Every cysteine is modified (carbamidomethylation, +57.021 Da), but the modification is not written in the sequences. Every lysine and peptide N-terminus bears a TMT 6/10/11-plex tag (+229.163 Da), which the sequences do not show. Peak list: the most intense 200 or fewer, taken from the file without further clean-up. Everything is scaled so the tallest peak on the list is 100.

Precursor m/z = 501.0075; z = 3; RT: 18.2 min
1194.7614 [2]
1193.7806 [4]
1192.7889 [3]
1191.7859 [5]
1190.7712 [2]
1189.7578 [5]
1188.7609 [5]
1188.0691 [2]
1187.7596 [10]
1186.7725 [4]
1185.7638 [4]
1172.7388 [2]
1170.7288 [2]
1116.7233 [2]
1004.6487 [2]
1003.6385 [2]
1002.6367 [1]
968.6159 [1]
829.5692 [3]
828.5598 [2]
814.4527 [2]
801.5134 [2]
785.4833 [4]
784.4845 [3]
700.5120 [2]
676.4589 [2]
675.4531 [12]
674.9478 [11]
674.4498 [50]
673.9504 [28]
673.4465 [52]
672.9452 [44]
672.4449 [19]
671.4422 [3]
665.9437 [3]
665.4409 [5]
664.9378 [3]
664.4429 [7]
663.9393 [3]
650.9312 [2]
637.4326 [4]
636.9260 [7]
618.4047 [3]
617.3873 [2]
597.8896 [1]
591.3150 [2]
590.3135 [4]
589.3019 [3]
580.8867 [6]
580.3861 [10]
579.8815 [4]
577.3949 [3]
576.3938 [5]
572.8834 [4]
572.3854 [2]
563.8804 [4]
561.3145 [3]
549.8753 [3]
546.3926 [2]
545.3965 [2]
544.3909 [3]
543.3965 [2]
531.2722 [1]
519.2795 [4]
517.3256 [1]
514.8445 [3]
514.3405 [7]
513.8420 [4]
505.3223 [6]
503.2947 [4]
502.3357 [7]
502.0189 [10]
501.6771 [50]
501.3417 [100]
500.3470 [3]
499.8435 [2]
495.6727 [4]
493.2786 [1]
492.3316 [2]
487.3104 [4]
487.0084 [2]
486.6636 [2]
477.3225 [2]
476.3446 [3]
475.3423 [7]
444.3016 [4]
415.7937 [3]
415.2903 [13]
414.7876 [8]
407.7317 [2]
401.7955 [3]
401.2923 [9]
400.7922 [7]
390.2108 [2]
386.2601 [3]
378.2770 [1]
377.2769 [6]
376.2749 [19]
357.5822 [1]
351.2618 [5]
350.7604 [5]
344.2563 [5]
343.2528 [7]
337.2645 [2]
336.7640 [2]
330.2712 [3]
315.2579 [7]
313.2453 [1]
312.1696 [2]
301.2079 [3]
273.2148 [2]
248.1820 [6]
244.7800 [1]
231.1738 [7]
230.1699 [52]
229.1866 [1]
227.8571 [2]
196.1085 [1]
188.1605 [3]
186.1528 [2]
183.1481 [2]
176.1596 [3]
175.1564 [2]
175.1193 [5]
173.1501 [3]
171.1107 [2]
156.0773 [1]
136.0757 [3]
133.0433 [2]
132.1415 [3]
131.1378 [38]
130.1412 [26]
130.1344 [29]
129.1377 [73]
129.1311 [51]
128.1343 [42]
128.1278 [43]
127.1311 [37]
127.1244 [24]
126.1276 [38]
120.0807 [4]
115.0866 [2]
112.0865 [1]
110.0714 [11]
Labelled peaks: 126.1276 -> reporter; 127.1244 -> reporter; 127.1311 -> reporter; 128.1278 -> reporter; 128.1343 -> reporter; 129.1311 -> reporter; 129.1377 -> reporter; 130.1344 -> reporter; 130.1412 -> reporter; 131.1378 -> reporter; 132.1415 -> reporter isotope; 230.1699 -> intact tag; 231.1738 -> intact tag isotope; 315.2579 -> a1+; 343.2528 -> b1+; 350.7604 -> b2++; 376.2749 -> y1+; 377.2769 -> y1+ isotope; 378.2770 -> y1+ 2nd isotope; 414.7876 -> b3++; 475.3423 -> y2+; 476.3446 -> y2+ isotope; 505.3223 -> b5-NH3++; 513.8420 -> b5++; 576.3938 -> y3+; 577.3949 -> y3+ isotope; 579.8815 -> y6++; 673.4465 -> y4+; 700.5120 -> b2+; 784.4845 -> y5-NH3+; 801.5134 -> y5+; 828.5598 -> b3+
Assignment: IKQPTVK 99%
Formula: C61[13C]12H128N13[15N]3O16 | Precursor mass error: -0.1 ppm | Cleavages seen: 6 of 6 | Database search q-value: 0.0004 | Protein's organism: Homo sapiens | Neutral mass: 1500.001 Da

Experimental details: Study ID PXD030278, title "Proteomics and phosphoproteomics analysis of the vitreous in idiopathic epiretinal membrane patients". The sample analysed here came from Homo sapiens. Experimental condition: material: vitreous humor. Digestion: trypsin. Acquired on Orbitrap Exploris 480 with HCD.